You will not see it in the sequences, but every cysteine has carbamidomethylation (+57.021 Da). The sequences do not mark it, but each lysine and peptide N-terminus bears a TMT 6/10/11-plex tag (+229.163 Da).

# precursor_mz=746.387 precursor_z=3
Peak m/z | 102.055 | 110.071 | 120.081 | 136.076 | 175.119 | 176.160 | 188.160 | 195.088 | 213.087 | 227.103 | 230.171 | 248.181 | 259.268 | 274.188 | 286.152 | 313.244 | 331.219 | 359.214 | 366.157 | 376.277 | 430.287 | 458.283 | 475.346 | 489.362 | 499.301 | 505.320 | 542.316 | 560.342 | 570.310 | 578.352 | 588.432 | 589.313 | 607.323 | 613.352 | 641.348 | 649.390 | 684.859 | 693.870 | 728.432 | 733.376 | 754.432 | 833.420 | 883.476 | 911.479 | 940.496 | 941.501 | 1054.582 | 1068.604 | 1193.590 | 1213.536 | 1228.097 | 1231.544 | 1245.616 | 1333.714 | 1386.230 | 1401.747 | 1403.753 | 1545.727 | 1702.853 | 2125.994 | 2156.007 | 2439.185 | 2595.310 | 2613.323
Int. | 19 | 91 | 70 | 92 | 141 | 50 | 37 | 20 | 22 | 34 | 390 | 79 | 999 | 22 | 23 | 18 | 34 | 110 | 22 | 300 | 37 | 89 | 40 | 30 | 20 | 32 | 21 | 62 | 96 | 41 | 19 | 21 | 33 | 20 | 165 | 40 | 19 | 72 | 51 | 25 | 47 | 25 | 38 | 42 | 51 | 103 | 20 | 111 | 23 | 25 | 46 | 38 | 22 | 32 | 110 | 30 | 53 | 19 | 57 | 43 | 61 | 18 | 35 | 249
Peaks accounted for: 175.119 is y1 +R | 499.301 is y4 +PIN | 430.287 is b2 +LS | 733.376 is b5 +DMG | 102.055 is Imm-E | 136.076 is Imm-Y | 230.171 is cleaved tag
Best candidate: LSDMGYTVEDLGDIPINR [60%]

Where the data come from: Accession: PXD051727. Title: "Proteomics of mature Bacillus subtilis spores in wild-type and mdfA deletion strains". The sample material stems from Bacillus subtilis PY79. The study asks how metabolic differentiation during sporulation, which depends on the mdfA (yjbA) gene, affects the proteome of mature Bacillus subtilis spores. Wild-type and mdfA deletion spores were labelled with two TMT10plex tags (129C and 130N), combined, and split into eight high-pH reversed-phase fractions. The sample: strain: PY79; material: mature spores; extract: high pH reversed-phase peptide fraction; fraction: 3. The enzyme used for digestion was trypsin. MS/MS acquired on Orbitrap Fusion.